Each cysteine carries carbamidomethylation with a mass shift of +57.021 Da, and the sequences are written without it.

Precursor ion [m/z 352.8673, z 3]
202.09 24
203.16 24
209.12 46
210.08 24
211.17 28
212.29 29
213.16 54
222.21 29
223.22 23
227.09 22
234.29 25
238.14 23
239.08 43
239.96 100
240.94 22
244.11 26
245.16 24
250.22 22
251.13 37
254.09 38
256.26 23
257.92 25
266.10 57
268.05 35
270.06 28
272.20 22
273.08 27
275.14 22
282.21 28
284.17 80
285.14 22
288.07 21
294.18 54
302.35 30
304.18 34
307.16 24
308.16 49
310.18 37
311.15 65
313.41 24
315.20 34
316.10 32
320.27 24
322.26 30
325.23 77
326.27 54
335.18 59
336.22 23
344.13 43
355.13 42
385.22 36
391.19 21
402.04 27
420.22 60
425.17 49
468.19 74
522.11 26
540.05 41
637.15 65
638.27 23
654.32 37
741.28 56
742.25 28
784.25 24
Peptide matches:
  MALSSVLAHK | secure, 98%
Formula: C46H81N13O13S | Monoisotopic mass: 1055.5798 Da | Error: +0.3 ppm | From protein: Uncharacterized ABC transporter permease YknZ (yknZ, O31712) | Location: 9-18 | Organism: Bacillus subtilis | Residues the ladder does not order: M1-A2, S5-V6, A8-K10
Annotation: {"355.13": "y3", "468.19": "y4", "654.32": "y6", "741.28": "y7", "203.16": "b2", "266.10": "y2-H2O", "288.07": "a3", "284.17": "y2 or y5(2+)", "742.25": "y7 iso1"}

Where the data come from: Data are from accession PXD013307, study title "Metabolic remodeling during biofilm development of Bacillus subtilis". In terms of species, the sample is from Bacillus subtilis subsp. subtilis NCIB 3610 = ATCC 6051 = DSM 10. Digestion of the proteins employed trypsin. The data were collected using HCD fragmentation. The fragment scans are low resolution (about ±0.5 m/z).